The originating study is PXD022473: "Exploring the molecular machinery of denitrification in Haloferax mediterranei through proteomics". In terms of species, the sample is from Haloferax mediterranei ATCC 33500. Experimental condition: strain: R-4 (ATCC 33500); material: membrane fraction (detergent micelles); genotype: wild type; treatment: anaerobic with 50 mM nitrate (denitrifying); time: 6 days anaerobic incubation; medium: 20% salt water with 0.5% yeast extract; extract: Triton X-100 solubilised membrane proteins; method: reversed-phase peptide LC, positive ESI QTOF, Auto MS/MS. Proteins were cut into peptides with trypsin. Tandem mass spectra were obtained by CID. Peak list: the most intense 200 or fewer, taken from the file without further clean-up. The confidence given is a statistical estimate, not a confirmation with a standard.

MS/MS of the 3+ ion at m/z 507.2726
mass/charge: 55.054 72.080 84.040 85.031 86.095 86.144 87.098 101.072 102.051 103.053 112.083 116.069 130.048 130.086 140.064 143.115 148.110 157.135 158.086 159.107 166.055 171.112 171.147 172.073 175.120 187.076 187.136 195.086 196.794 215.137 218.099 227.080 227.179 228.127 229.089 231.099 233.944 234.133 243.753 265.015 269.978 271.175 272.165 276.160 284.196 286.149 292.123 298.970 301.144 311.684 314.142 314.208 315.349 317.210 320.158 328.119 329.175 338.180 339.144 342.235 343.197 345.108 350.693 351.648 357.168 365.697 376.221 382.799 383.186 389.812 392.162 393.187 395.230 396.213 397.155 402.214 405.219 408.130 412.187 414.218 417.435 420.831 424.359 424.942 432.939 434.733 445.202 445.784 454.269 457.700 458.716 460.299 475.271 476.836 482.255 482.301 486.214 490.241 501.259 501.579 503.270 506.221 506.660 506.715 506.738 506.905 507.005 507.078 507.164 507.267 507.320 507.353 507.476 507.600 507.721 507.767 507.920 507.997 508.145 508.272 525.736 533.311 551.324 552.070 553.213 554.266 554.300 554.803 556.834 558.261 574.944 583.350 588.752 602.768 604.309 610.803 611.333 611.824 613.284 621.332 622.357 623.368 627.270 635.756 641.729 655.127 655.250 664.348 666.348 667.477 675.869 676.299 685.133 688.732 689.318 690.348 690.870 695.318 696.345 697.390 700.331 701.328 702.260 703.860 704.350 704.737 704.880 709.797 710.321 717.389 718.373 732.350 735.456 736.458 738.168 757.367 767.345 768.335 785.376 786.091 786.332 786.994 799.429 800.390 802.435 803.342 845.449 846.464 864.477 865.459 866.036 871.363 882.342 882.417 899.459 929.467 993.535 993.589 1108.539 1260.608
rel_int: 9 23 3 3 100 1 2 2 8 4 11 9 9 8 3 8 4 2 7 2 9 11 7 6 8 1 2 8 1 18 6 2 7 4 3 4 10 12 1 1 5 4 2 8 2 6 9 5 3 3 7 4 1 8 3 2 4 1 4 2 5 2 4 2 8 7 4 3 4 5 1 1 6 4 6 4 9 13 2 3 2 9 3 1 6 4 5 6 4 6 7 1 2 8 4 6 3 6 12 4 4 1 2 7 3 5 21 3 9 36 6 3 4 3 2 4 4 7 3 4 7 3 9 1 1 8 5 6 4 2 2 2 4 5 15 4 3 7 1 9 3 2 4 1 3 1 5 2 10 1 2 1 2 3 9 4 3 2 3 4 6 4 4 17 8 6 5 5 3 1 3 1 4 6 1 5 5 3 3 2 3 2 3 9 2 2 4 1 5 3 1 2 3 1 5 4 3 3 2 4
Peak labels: imm(L/I) = 86.10 | imm(L/I) iso1 = 87.10 | y1-NH3 = 130.09 | a2 = 143.12 | b2 = 171.11 | y5(2+) = 276.16 | y6(2+) = 311.68 | y3 = 317.21 | b4-H2O = 395.23 | internal-PHGL = 405.22 | y4 = 454.27 | internal-ELNE = 486.21 | p-H2O(3+) = 501.26 | p(3+) = 507.27 | y5 = 551.32 | y10(2+) = 554.30 | y10(2+) iso1 = 554.80 | y6 = 622.36 | y12-H2O(2+) = 666.35 | y13(2+) = 703.86 | y7 = 735.46 | b7-H2O = 767.35 | b7-NH3 = 768.34 | y8-H2O = 846.46 | y8 = 864.48 | y9 = 993.54 | b12 = 1260.61
Leading candidate: LGELNEELAPHGLK, 99%
Mods: none
Monoisotopic mass: 1518.8042 Da
Bonds covered: 11 of 13
Source protein: D-lactate dehydrogenase (cytochrome) (glcD, I3R5I3)
Position in protein: 136-149
Organism: Haloferax mediterranei
Neutral mass: 1518.796 Da